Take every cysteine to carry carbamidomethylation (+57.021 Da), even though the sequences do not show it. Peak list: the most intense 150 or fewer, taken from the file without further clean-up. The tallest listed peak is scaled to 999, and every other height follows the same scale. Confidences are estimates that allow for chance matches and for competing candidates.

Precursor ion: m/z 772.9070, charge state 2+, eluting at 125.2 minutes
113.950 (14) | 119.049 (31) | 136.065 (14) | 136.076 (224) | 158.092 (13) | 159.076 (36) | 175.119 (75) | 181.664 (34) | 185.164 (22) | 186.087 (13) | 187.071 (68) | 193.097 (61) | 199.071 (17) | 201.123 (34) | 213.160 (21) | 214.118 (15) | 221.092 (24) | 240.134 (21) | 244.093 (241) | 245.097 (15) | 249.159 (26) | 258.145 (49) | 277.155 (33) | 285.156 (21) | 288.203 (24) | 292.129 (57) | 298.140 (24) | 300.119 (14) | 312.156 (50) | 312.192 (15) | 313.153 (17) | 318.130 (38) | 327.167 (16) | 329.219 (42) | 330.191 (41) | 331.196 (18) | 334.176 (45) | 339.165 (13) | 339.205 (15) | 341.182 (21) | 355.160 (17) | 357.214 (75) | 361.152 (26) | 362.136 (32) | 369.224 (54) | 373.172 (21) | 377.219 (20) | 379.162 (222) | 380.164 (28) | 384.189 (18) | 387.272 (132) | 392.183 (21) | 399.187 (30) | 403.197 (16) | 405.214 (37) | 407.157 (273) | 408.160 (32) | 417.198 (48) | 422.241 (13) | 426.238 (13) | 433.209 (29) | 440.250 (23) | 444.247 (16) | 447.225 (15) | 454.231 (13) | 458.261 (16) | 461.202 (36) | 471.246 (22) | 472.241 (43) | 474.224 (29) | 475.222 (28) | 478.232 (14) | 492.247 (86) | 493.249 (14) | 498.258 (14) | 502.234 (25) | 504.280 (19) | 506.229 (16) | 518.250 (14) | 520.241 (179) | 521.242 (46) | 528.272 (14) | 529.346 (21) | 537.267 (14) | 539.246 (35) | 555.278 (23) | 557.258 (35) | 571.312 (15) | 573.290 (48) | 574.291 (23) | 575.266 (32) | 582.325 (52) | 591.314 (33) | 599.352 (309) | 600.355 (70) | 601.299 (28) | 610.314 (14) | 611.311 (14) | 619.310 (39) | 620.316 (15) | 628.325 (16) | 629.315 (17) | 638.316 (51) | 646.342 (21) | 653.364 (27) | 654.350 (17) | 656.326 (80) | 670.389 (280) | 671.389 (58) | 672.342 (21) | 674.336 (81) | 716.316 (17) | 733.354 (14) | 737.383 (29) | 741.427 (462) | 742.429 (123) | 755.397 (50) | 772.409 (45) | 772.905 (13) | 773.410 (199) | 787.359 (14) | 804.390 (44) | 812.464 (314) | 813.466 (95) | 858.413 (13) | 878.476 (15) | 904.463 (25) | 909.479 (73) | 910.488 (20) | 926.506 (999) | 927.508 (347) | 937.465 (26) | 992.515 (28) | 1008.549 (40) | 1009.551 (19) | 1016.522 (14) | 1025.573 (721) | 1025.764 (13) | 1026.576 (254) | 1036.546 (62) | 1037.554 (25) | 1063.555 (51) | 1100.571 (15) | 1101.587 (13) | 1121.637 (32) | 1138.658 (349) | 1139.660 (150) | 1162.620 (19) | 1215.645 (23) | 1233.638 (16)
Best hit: DAGYLVNAAAPDVIR (confident)
Calculated mass: 1543.7995 Da
Backbone bonds with an ion: 12 of 14
Organism: Mycobacterium tuberculosis
Precursor neutral mass: 1543.799 Da
Residues the ladder does not order: D1-A2, P11-D12
Peaks accounted for: y9 = 926.51; y10 = 1025.57; y7 = 741.43; y11 = 1138.66; y9 M+1 = 927.51; y8 = 812.46; y5 = 599.35; y6 = 670.39; b4 = 407.16; y10 M+1 = 1026.58; b3 = 244.09; immonium Y = 136.08; a4 = 379.16; b5 = 520.24; y11 M+1 = 1139.66; y3 = 387.27; y7 M+1 = 742.43; y8 M+1 = 813.47; a5 = 492.25; y1 = 175.12; y9-NH3 = 909.48; y5 M+1 = 600.36; b2 = 187.07; GY-CO internal = 193.10; y6 M+1 = 671.39; AGY internal = 292.13; y5-NH3 = 582.33; PDV internal = 312.16; b5 M+1 = 521.24; GYL internal = 334.18; b8 = 804.39; y10-NH3 = 1008.55; b6 = 619.31; AGYL internal = 405.21; a2 = 159.08; a6 = 591.31; YL internal = 277.16; b4 M+1 = 408.16; y11-NH3 = 1121.64; a4 M+1 = 380.16; b6-H2O = 601.30; y6-NH3 = 653.36; YL-CO internal = 249.16; b5-H2O = 502.23; GY internal = 221.09; y2 = 288.20; LV-CO internal = 185.16; LV internal = 213.16; AAP internal = 240.13; VNA internal = 285.16; y9-NH3 M+1 = 910.49; y10-NH3 M+1 = 1009.55; AAPD internal = 355.16; VN internal = 214.12; b6 M+1 = 620.32; b3 M+1 = 245.10; b7 = 733.35; a5 M+1 = 493.25; b8-NH3 = 787.36; precursor(2+) = 772.91; NA internal = 186.09; y1-NH3 = 158.09

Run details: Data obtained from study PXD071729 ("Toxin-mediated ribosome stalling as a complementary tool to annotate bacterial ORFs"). The sample material stems from Mycobacterium tuberculosis H37Rv. Digestion: trypsin. Spectrometer: Orbitrap Eclipse.